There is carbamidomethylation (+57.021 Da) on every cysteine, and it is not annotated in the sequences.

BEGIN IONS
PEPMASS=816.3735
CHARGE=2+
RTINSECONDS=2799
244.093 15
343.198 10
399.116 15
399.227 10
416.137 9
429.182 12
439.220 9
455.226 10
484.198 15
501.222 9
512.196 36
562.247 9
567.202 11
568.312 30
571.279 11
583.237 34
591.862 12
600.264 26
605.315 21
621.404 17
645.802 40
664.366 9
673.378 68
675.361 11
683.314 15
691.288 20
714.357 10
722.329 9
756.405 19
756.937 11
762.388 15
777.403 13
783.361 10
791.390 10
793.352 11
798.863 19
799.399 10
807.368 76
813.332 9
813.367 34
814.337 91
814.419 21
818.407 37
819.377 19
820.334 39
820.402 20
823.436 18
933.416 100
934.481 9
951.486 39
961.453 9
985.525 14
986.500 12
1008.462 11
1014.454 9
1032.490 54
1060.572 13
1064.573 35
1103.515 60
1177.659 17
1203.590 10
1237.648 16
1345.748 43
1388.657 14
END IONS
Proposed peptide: QDDGLAVIEEEEER (0.99)
Modifications: none; Precursor mass error: +0.1 ppm; Bonds covered: 8 of 13; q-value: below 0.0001; Neutral mass: 1630.732 Da; Order taken from the database: Q1-D2, D3-G4, E11-R14
Assigned peaks:
| m/z | ion |
|---|---|
| 562.247 | y4 |
| 691.288 | y5 +E |
| 820.334 | y6 +E |
| 933.416 | y7 +I |
| 1032.490 | y8 +V |
| 1103.515 | y9 +A |
| 1388.657 | y12 +DGL |
| 244.093 | b2 +QD |
| 416.137 | b4 +DG |
| 600.264 | b6 +LA |
| 399.116 | b4-NH3 |
| 512.196 | b5-NH3 |
| 583.237 | b6-NH3 |
| 807.368 | precursor-H2O++ |
| 501.222 | internal-IEEE |

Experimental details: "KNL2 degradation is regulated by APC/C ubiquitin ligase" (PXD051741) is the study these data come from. Source species: Arabidopsis thaliana. The sample: extract: IgG bead affinity purification, in-gel tryptic digest. The protease used was trypsin. The spectra were recorded on maXis.